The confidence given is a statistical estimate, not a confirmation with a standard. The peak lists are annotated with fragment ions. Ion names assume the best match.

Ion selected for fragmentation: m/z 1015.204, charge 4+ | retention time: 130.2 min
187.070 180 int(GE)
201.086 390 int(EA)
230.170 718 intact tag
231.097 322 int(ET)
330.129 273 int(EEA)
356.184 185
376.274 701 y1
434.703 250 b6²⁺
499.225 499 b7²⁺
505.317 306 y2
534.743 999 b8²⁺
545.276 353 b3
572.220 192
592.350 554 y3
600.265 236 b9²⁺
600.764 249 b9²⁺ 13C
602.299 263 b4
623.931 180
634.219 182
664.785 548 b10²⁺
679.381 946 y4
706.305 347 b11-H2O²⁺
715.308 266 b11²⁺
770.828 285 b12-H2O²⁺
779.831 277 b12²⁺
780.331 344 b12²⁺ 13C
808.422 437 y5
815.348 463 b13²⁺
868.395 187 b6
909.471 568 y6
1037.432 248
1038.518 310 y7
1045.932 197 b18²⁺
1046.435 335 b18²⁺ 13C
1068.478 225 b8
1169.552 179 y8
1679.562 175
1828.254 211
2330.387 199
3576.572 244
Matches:
* [TMT6plex]-AEDGHEEAMETEASTSGEVAEVAEEAMETESSEK[TMT6plex] (99%)
Modified residues: a TMT 6/10/11-plex tag on the N-terminus and a TMT 6/10/11-plex tag on K34 | Calculated monoisotopic mass: 4056.7829 Da | Share of listed intensity explained: 87% | Backbone bonds with an ion: 19 of 33 | Source protein: E3 ubiquitin-protein ligase RNF213 (RNF213, Q63HN8) | Position in protein: 3481-3514 | Taxon: Homo sapiens | Observed mass: 4056.787 Da

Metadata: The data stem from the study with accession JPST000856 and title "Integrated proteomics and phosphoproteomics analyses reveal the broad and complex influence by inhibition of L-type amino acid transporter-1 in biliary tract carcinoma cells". organism=Homo sapiens. Experimental condition: strain: HuCCT1; material: biliary tract cancer cells; extract: whole proteome. Proteolytic enzyme: trypsin. Mass spectrometer used: Q Exactive.